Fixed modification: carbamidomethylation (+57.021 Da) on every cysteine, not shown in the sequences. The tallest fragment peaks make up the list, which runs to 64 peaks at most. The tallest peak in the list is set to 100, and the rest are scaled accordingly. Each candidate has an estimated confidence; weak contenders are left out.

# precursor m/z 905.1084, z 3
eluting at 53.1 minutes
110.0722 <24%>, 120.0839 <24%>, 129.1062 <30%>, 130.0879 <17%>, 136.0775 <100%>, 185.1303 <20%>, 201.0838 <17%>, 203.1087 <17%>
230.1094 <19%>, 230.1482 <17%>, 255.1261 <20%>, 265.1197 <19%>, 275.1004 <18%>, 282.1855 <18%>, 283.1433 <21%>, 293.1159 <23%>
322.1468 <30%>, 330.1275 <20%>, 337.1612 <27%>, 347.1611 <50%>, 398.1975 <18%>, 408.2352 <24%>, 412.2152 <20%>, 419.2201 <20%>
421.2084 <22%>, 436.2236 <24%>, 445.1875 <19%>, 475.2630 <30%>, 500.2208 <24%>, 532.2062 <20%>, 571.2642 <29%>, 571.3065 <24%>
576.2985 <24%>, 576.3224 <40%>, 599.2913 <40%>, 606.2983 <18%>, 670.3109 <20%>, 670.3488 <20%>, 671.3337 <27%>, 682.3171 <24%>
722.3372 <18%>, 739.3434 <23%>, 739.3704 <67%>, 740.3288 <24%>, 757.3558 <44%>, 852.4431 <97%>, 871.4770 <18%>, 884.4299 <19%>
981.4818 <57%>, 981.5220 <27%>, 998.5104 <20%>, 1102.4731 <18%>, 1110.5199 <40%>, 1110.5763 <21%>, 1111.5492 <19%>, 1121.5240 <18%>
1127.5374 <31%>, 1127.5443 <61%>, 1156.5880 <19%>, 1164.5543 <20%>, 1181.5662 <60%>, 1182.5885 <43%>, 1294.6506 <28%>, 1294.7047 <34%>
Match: VAQHYASLQEYEIAEELYTKGDR, 99%
Mods: none | Formula: C120H181N31O41 | Monoisotopic mass: 2712.3031 Da | Mass error: +0.1 ppm | Matched intensity: 53% | Taxon: Mus musculus | Neutral mass: 2712.303 Da | Order not fixed by the main ion series: V1-H4, L8-Q9, Y11-E12, A14-E15, G21-R23
Peak annotations:
347.16 → y3+
475.26 → y4+
576.30 → y5+
739.37 → y6+
852.44 → y7+
981.48 → y8+
1181.57 → y10+
1294.65 → y11+
436.22 → b4+
599.29 → b5+
670.31 → b6+
757.36 → b7+
998.51 → b9+
1127.54 → b10+
722.34 → y6-NH3+
1164.55 → y10-NH3+
739.34 → b7-H2O+
740.33 → b7-NH3+
1110.52 → b10-NH3+
201.08 → int. AE
230.15 → int. TK
330.13 → int. AEE
337.16 → int. AQH
500.22 → int. AQHY
110.07 → immonium H
136.08 → immonium Y

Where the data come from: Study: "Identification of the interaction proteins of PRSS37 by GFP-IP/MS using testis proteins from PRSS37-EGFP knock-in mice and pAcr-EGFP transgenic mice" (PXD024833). The origin of the sample is Mus musculus. The sample: material: testis; genotype: PRSS37-EGFP knock-in heterozygous; extract: anti-GFP immunoprecipitation. The protease used was trypsin. Instrument used: TripleTOF 5600.